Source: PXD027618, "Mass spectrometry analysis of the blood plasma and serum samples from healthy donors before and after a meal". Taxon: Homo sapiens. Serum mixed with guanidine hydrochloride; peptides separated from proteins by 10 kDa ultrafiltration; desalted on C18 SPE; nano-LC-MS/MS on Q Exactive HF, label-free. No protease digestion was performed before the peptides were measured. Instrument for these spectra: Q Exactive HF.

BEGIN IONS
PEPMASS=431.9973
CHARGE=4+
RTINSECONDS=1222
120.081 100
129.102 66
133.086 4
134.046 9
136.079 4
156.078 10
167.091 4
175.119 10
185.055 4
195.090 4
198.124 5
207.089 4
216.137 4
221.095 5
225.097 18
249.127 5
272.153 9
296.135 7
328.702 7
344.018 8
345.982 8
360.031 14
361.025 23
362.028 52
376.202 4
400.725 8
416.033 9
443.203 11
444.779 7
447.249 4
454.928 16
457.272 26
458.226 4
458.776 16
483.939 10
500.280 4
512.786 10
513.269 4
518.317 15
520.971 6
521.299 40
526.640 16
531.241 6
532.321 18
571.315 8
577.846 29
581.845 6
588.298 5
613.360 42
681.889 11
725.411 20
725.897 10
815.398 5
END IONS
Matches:
- FKSHALQLNNRQIR: near certain, 99%
Calculated mass: 1723.9594 Da
Mass error: +0.4 ppm
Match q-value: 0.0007
Neutral mass: 1723.960 Da
Stretches of unproven order: N9-I13
Peak assignments: immonium F (120.081); y1 (175.119); int. KS-H2O (198.124); int. SH-H2O (207.089); int. KS (216.137); int. SH (225.097); int. SHA (296.135); y6 2+ (400.725); y11 3+ (454.928); y7 2+ (457.272); y12 3+ (483.939); y8-NH3 2+ (512.786); y8 2+ (521.299); y13 3+ (526.640); y9 2+ (577.846); y10 2+ (613.360); y11 2+ (681.889); y12 2+ (725.411)